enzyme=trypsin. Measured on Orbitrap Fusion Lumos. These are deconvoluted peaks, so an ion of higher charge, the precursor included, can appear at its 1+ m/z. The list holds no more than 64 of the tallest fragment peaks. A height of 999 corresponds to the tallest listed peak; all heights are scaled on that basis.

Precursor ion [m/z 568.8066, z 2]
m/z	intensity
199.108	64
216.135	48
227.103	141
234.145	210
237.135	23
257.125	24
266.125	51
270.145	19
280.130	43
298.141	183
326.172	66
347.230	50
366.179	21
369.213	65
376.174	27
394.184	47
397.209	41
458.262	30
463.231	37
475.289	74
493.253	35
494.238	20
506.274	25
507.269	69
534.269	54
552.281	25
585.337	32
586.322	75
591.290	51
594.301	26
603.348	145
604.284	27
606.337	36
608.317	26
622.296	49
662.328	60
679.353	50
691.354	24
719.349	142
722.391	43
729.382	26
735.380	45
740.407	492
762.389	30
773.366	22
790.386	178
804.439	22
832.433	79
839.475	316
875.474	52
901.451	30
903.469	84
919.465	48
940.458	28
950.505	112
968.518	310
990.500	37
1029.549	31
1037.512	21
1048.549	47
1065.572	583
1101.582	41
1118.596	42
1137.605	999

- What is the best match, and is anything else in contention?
  APEVHQQISK
Est. probability: 99%

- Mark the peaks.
  199.108 int. PE-CO
216.135 y2-H2O
227.103 int. PE
234.145 y2
237.135 int. VH
257.125 int. QQ
266.125 int. HQ
270.145 a3
280.130 b3-H2O
298.141 b3
326.172 int. PEV
347.230 y3
366.179 int. EVH
369.213 a4
394.184 int. HQQ
397.209 b4
458.262 y4-NH3
463.231 int. PEVH
475.289 y4
493.253 int. VHQQ
494.238 int. EVHQ
506.274 a5
507.269 int. HQQI
534.269 b5
585.337 y5-H2O
586.322 y5-NH3
591.290 int. PEVHQ
603.348 y5
662.328 b6
719.349 int. PEVHQQ
722.391 y6-H2O
740.407 y6
762.389 a7
773.366 b7-NH3
790.386 b7
839.475 y7
875.474 a8
903.469 b8
950.505 y8-H2O
968.518 y8
990.500 b9
1048.549 y9-NH3
1065.572 y9

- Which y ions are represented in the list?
  y2, y3, y4, y5, y6, y7, y8 and y9.

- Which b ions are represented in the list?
  b3, b4, b5, b6, b7, b8 and b9.